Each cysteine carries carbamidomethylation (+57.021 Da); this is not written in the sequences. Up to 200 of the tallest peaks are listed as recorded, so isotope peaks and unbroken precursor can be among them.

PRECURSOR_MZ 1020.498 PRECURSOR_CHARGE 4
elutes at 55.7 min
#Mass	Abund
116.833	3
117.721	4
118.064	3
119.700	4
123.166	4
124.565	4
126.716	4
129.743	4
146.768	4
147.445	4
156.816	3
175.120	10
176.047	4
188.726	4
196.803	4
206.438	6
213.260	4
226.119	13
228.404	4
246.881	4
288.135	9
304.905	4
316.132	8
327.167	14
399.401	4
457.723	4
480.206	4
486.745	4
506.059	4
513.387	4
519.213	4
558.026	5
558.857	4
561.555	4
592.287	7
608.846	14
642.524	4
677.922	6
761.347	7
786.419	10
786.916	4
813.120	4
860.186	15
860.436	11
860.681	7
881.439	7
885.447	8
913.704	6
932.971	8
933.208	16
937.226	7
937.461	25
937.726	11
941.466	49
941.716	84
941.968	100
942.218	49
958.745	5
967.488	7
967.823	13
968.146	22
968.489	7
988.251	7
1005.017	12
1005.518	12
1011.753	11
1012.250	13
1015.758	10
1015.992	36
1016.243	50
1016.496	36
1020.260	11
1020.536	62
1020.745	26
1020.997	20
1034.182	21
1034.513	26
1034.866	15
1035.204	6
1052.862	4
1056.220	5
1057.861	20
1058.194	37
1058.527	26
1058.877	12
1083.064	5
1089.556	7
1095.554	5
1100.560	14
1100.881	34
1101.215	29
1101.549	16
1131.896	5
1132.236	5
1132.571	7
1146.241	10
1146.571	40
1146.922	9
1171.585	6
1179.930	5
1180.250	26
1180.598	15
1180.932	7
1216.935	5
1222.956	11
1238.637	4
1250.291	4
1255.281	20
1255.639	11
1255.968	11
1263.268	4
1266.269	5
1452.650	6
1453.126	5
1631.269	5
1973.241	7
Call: EWPQTHQASISYTGPTERPPNEPEETPVQRPSLYR via the M+1 peak (90%)
Mods: none
Elemental formula: C179H269N51O59
Matched intensity: 30%
Cleavages seen: 12 of 34
Source protein: Acylglycerol kinase, mitochondrial (AGK, Q53H12)
Location: 243-277
Order not fixed by the main ion series: E1-W2, P3-Q4, S9-I10, S11-E17, P19-E22, P23-E25, T26-Y34
Matched peaks: 175.120 is y1 | 288.135 is a2 | 316.132 is b2 | 608.846 is y10^2 | 761.347 is b6-H2O | 786.419 is y13^2 | 786.916 is y13^2 M+1 | 967.488 is y25^3 | 967.823 is y25^3 M+1 | 1005.017 is y17^2 | 1005.518 is y17^2 M+1 | 1015.758 is p-H2O^4 | 1015.992 is p-NH3^4 | 1016.243 is p-NH3^4 M+1 | 1016.496 is p-NH3^4 M+2 | 1020.260 is p^4 | 1034.182 is y27^3 | 1034.513 is y27^3 M+1 | 1057.861 is y28^3 | 1058.194 is y28^3 M+1 | 1058.527 is y28^3 M+2 | 1083.064 is y18^2 | 1100.560 is y29^3 | 1146.241 is y30^3 | 1146.571 is y30^3 M+1 | 1179.930 is y31^3

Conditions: This sample is of Homo sapiens origin. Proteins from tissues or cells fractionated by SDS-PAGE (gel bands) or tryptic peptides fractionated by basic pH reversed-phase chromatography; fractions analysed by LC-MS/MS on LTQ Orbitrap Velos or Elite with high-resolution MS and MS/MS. Recorded for this sample: clinical group: histologically normal; time: adult; material: CD8+ T cells; extract: SDS-PAGE gel protein fractionation; method: gel fractionation, LTQ Orbitrap Elite; fraction: 15. Proteins were proteolysed with trypsin. Peptide fragmentation: HCD.